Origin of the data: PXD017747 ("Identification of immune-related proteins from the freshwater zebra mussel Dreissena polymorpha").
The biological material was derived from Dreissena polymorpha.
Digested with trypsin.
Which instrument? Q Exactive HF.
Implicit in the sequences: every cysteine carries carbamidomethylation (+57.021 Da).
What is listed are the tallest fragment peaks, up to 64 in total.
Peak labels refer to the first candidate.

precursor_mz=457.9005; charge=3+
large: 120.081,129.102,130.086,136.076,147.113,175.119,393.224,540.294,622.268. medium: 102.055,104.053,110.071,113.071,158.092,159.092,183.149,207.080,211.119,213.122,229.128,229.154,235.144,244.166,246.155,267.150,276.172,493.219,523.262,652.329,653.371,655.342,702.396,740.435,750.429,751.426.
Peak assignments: y1 (175.119) | y2 (246.155) | y3 (393.224) | y4 (540.294) | y5 (653.371) | y6 (750.429) | b2 (276.172) | b4 (493.219) | b5 (622.268) | y1-NH3 (158.092) | y2-NH3 (229.128) | y4-NH3 (523.262) | immonium E (102.055) | immonium F (120.081)
Ranked matches: {"KFGCEPIFFAR": "confident"}
Modified residues: only the fixed ones | Elemental formula: C65H94N16O15S | Theoretical neutral mass: 1370.6805 Da | Cleavages seen: 8 of 10 | Observed mass: 1370.680 Da